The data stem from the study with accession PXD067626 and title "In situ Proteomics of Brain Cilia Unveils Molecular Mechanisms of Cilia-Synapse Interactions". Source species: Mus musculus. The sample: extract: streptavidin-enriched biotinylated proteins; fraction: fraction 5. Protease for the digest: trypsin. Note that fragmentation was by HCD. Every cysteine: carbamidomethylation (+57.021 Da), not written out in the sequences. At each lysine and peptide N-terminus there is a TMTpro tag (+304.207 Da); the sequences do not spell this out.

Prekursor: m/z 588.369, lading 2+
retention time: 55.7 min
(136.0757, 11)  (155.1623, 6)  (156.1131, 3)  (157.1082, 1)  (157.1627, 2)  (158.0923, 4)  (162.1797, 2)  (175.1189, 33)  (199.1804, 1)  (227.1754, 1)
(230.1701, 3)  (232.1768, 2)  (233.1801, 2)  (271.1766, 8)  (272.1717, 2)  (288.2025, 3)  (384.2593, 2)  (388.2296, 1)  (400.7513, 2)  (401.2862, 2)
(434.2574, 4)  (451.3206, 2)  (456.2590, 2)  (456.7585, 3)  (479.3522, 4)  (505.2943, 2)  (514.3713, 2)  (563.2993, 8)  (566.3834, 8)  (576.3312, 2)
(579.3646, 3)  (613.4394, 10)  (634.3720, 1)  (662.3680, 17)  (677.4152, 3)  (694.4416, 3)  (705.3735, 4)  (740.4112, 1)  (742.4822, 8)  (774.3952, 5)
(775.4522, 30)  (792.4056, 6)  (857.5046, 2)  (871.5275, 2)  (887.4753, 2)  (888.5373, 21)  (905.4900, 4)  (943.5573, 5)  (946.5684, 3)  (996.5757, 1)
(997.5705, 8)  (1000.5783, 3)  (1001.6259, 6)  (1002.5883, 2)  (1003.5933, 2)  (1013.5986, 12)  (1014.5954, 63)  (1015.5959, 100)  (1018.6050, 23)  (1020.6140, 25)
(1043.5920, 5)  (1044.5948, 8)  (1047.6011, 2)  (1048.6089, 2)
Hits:
- EEVLILR | 0.99
Molecular formula: C47[13C]7H95N11[15N]2O15
Backbone bonds with an ion: 6 of 6
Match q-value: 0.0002
Labelled peaks:
mz,ion
157.1082,y(1)-H2O+
158.0923,y(1)-NH3+
175.1189,y(1)+
271.1766,y(2)-NH3+
288.2025,y(2)+
384.2593,y(3)-NH3+
401.2862,y(3)+
434.2574,b(1)+
514.3713,y(4)+
563.2993,b(2)+
579.3646,prec-H2O++
613.4394,y(5)+
634.3720,a(3)+
662.3680,b(3)+
742.4822,y(6)+
775.4522,b(4)+
888.5373,b(5)+
1001.6259,b(6)+